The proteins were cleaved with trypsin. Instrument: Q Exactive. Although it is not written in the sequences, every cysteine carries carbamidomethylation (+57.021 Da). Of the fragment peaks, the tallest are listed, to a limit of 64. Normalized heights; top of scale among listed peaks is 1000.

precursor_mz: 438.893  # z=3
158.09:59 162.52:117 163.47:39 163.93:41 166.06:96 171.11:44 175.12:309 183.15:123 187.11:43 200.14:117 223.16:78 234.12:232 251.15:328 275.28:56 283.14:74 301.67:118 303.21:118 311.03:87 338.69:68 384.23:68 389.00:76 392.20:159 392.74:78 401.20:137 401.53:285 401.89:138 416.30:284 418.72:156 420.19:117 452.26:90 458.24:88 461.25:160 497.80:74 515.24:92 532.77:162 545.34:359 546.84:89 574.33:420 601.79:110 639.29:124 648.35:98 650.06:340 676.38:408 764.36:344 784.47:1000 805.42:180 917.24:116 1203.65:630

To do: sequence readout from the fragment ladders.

Precursor: m/z 438.893; charge: 3+; neutral mass: 1313.657 Da.

Stepping through the y ions from the C-terminus, beginning from water plus a proton (19.018):
y1 175.12: +156.10 = R
y2 303.21: +128.09 = K
y3 416.30: +113.09 = L/I
y4 545.34: +129.04 = E
y5 676.38: +131.04 = M
y6 805.42: +129.04 = E
Last y ion to whole peptide (MH+): 509.24 = unidentified residues

b series (read from the N-terminus; start 1.007, a proton):
b2 251.15: +250.14 = a gap (could be H + L/I, in either order)
b? 639.29: +388.14 = unidentified residues

Across the two ladders, b 251.15 to the complement of y 805.42: 259.10 = a gap (could be C(+57.02) + V, or M + Q, in either order)

These steps get as far as [gap 250.14][gap 259.10]EMELKR, leaving the gaps open. Mass does not tell L from I, so L stands for either.

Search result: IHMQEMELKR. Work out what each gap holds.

- IH: calculated 250.143, observed 250.14
- MQ: calculated 259.099, observed 259.10
Total: 1313.658 Da calculated, 1313.657 Da from the precursor.

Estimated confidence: 99%
Peak assignments: 158.09 (y1-NH3), 175.12 (y1), 200.14 (y3-NH3^2), 223.16 (a2), 251.15 (b2), 303.21 (y2), 338.69 (y5^2), 401.20 (y9^3), 416.30 (y3), 458.24 (y7-H2O^2), 532.77 (y8^2), 545.34 (y4), 639.29 (b5), 676.38 (y5), 805.42 (y6)